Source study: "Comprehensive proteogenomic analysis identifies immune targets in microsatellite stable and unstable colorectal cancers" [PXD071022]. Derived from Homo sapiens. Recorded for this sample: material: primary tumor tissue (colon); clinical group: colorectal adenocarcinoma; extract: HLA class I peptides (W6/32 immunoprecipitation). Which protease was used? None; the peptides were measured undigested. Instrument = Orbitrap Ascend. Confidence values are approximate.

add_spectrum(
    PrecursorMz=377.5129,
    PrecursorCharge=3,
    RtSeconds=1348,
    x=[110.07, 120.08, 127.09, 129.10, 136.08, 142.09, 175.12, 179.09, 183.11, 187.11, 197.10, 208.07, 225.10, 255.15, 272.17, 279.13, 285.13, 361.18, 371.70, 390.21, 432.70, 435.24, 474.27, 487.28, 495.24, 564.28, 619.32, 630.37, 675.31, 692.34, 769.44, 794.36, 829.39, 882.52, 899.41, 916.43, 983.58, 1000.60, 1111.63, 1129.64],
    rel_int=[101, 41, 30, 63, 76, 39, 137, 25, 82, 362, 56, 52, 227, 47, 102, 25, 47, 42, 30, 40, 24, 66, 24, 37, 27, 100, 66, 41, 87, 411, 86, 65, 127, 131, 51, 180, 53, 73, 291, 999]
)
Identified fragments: y1 (175.12), y2 (272.17), y3 (435.24), y4 (564.28), y5 (692.34), y6 (829.39), y7 (916.43), y2-NH3 (255.15), y5-NH3 (675.31), y7-NH3 (899.41), a2 (187.11), internal-SH-CO (197.10), internal-SH (225.10), imm(H) (110.07), imm(Y) (136.08)
Hits: {"DVSHQEYPR": "secure"}
Modifications: none
Theoretical neutral mass: 1129.5152 Da
Matched intensity: 47%
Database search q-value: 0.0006
Protein: HMG box-containing protein 1 (HBP1, O60381)